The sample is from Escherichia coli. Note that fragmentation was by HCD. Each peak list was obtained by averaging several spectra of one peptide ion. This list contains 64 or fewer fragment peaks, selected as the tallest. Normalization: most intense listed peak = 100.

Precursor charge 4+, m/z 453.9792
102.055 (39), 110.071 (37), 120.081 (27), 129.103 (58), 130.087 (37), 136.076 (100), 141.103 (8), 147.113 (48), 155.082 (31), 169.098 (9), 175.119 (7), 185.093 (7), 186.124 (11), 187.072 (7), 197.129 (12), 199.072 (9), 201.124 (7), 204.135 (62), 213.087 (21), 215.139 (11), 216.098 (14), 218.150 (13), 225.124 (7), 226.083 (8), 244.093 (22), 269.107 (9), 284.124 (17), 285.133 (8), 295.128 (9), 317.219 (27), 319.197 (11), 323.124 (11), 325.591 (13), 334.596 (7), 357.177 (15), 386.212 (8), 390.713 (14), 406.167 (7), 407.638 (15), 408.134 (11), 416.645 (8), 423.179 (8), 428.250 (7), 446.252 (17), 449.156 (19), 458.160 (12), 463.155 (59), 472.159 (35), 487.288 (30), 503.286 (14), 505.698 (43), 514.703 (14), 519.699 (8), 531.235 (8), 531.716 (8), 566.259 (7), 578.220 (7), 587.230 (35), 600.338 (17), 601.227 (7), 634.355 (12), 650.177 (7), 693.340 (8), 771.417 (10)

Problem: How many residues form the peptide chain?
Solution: 16 residues.

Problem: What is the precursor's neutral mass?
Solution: 1811.888 Da, calculated as (m/z − 1.00728) × 4.

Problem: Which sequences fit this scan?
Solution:
1. NELPDLVM(+15.99)NHFPATAK - 98%

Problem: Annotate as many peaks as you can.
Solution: 129.103 y1-H2O+, 147.113 y1+, 102.055 imm. E, 130.087 y1-NH3+, 110.071 imm. H, 487.288 y5+, 120.081 imm. F, 244.093 b2+, 357.177 b3+, 216.098 a2+, 218.150 y2+, 634.355 y6+, 319.197 y3+, 771.417 y7+, 226.083 b2-H2O+, 386.212 y7++, 201.124 y2-NH3+

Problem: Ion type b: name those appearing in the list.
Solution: b2 and b3.